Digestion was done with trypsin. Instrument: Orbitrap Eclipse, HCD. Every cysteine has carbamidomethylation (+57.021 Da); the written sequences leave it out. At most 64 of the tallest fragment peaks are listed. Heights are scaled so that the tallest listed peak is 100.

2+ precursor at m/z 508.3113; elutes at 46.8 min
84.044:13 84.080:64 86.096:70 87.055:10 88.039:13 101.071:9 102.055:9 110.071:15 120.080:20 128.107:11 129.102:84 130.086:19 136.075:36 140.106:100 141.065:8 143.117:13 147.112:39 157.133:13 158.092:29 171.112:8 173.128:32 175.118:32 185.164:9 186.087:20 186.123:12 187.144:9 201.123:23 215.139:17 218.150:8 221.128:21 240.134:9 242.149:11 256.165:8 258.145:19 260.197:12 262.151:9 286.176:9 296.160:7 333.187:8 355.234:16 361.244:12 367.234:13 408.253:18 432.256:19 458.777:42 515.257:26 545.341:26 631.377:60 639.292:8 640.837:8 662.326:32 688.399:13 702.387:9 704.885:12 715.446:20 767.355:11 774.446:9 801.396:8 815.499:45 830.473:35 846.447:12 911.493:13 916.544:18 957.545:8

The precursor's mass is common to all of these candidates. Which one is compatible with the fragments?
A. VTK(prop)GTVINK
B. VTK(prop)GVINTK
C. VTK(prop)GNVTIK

Select C (VTK(prop)GNVTIK).

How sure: highly likely, 90%
Fragment annotation: 147.112 y1; 260.197 y2; 361.244 y3; 631.377 y6; 815.499 y7; 408.253 y7++; 916.544 y8; 458.777 y8++; 201.123 b2; 129.102 y1-H2O; 130.086 y1-NH3; 367.234 b3-H2O; 173.128 a2; 84.080 imm K-NH3; 86.096 imm L/I; 87.055 imm N